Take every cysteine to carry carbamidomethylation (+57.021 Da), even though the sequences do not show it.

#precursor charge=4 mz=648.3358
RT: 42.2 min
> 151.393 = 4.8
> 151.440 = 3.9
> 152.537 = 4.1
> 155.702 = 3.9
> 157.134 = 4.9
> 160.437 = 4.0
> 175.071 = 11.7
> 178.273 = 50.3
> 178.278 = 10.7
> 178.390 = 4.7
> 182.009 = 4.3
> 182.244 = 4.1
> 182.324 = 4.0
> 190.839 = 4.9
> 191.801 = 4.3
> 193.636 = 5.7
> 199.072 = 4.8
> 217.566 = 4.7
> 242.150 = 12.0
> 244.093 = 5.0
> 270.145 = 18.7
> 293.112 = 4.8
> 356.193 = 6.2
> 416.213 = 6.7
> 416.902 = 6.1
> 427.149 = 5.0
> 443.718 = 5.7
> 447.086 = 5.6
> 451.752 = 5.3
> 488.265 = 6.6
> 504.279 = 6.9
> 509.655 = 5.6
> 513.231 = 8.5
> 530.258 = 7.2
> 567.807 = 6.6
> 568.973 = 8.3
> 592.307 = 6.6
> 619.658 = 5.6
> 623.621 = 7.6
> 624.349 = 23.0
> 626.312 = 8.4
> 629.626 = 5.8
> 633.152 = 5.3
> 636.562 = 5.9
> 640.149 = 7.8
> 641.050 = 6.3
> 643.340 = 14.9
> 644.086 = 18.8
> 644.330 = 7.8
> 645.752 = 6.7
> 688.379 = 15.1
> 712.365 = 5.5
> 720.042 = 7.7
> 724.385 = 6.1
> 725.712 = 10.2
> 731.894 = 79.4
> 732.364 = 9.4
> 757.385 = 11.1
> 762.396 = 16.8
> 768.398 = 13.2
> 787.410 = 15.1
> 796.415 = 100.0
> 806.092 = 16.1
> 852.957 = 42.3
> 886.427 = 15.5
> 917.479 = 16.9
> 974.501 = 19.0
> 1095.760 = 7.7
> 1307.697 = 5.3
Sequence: SSIQNLNELESQLQMDRTSLRK (prob. 99%)
Modifications: none; Precursor mass error: -1.5 ppm; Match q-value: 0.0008; Protein's organism: Saccharomyces cerevisiae; Measured neutral mass: 2589.314 Da
Peak assignments: 175.071 [b2]; 242.150 [int IQ]; 244.093 [int NE]; 270.145 [b3-H2O]; 356.193 [int IQN]; 416.213 [b4]; 488.265 [y12^3]; 513.231 [b5-NH3]; 530.258 [b5]; 567.807 [y9^2]; 568.973 [y14^3]; 624.349 [y10^2]; 626.312 [b6-NH3]; 643.340 [b6]; 644.086 [parent-NH3^4]; 688.379 [y11^2]; 725.712 [y18^3]; 731.894 [y12^2]; 757.385 [b7]; 768.398 [y19^3]; 787.410 [y13-H2O^2]; 796.415 [y13^2]; 806.092 [y20^3]; 852.957 [y14^2]; 886.427 [b8]; 917.479 [y15^2]; 974.501 [y16^2]

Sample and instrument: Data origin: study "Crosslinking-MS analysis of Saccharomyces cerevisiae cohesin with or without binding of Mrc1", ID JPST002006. The sample material stems from Saccharomyces cerevisiae. Sample details: material: purified proteins (cohesin, Tof1-Csm3, Chl1); treatment: with Mrc1; extract: size exclusion chromatography crosslink enrichment; fraction: SEC fraction 7. The protease used was trypsin. The mass spectrometer used for acquisition was Orbitrap Fusion Lumos.